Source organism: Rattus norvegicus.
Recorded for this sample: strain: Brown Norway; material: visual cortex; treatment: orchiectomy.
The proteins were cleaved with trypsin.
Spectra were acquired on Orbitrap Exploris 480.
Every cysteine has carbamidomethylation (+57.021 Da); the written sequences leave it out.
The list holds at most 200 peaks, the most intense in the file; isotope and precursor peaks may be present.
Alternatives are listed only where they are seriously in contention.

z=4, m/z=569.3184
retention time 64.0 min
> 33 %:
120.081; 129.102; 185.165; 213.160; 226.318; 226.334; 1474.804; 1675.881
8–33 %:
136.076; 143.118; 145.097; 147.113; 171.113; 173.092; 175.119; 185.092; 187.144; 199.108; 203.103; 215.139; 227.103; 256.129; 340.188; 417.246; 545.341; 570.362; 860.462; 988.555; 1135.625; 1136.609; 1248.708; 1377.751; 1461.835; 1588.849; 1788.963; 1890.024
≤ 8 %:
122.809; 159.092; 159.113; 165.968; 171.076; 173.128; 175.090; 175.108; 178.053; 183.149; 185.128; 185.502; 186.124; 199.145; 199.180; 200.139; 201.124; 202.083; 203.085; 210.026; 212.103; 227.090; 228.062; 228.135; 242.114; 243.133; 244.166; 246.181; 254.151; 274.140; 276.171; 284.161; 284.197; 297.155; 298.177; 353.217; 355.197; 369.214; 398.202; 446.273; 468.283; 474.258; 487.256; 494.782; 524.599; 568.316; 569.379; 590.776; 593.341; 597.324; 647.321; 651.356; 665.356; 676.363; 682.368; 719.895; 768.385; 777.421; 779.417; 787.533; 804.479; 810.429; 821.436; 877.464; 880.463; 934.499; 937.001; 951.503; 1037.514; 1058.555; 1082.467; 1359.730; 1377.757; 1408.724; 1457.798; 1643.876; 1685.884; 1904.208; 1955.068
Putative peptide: IVATTLSNPELFKEWKGNVK (99%)
Mods: none
Elemental formula: C105H168N26O30
Mass error: +1.1 ppm
Explained intensity: 65%
Backbone bonds with an ion: 16 of 19
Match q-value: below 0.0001
Source protein: Aspartate aminotransferase, cytoplasmic (Got1, P13221)
Protein positions: 306-325
Measured neutral mass: 2273.244 Da
Identified fragments:
120.081: imm F
129.102: y1-H2O
143.118: internal-VA-CO
145.097: internal-AT-CO
147.113: y1
159.092: imm W
171.113: internal-VA
173.092: internal-AT
173.128: internal-LS-CO
175.108: internal-TT-CO
185.092: internal-TT-H2O
185.165: a2
186.124: internal-KG
187.144: internal-TL-CO
199.108: internal-PE-CO
201.124: internal-LS
202.083: internal-SN
203.103: internal-TT
212.103: internal-NP
213.160: b2
215.139: internal-TL
227.103: internal-PE
243.133: internal-EL
246.181: y2
256.129: internal-ATT-H2O
274.140: internal-ATT
276.171: internal-FK
284.197: b3
340.188: internal-PEL
417.246: y4
468.283: b5-H2O
487.256: internal-PELF
494.782: y8 2+
545.341: y5
860.462: y7
937.001: y16-NH3 2+
988.555: y8
1135.625: y9
1248.708: y10
1359.730: y11-H2O
1377.751: y11
1474.804: y12
1588.849: y13
1675.881: y14
1788.963: y15
1890.024: y16
Further peaks fit a co-eluting peptide: TSATWFALSR (2+), giving y1 175.119, y4 446.273, y5 593.341, y6 779.417, y7 880.463, y8 951.503